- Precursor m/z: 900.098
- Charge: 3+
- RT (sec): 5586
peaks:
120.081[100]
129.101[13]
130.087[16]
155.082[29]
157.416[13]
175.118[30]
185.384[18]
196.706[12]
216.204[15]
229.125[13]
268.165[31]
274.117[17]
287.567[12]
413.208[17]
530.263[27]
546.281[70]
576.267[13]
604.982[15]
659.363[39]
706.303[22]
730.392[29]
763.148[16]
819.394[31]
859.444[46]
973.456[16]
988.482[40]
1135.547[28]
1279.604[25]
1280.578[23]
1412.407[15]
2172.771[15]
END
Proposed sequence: KDEEGFLPGLFDAGSFEEALGGWAR (prob. 90%)
Chemical formula: C123H176N30O39; Monoisotopic mass: 2697.2711 Da; Intensity explained: 71%; Backbone bonds with an ion: 11 of 24; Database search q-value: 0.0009; Protein: Acetyl-CoA carboxylase (CUT6, A0A9P8NP38); Species: Aspergillus fumigatus; Observed mass: 2697.272 Da; Residues the ladder does not order: K1-F6, P8-G9, L10-A13, G14-S15, G21-A24
Fragment assignments: 175.118 [y1 +R], 546.281 [y5], 659.363 [y6 +L], 730.392 [y7 +A], 859.444 [y8 +E], 988.482 [y9 +E], 1135.547 [y10 +F], 1279.604 [y12 +GS], 706.303 [b6], 819.394 [b7 +L], 973.456 [b9 +PG], 229.125 [y2-NH3], 155.082 [internal PG], 268.165 [internal LPG], 530.263 [internal PGLFD], 120.081 [F immonium]

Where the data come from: Organism(s): Aspergillus fumigatus CEA10. Recorded for this sample: strain: CEA10; extract: SDS buffer extract. The peptides come from proteins digested with trypsin. Analysis was carried out on Q Exactive HF.